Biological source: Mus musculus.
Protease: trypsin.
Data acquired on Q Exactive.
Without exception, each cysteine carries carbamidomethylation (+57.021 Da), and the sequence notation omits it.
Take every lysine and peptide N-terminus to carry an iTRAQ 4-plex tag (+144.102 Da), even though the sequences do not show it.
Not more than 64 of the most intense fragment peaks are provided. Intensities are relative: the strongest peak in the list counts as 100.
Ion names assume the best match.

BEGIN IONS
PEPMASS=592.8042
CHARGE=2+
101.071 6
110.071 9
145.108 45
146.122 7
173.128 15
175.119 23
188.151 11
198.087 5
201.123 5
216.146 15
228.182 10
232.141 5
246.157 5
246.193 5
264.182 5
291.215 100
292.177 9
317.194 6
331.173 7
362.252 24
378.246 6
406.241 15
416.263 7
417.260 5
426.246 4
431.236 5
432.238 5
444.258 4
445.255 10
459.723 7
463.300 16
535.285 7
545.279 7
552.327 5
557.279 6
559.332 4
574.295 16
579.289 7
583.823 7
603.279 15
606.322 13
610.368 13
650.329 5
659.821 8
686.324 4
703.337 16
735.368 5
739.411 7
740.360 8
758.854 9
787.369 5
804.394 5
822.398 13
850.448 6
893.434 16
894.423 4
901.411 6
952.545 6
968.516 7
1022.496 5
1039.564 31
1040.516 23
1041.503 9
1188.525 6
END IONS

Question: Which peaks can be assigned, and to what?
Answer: 145.108: cleaved tag, 264.182: a1+, 291.215: y1+, 292.177: b1+, 406.241: y2+, 432.238: b3-H2O+, 535.285: y3+, 579.289: b4+, 606.322: y4+, 650.329: b5+, 735.368: y5+, 804.394: y6-H2O+, 822.398: y6+, 893.434: y7+

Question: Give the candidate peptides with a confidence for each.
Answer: FASEAEDK
Confidence: almost certain

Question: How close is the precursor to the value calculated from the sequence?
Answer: Theoretical m/z = 592.8055, thus error = -2.2 ppm.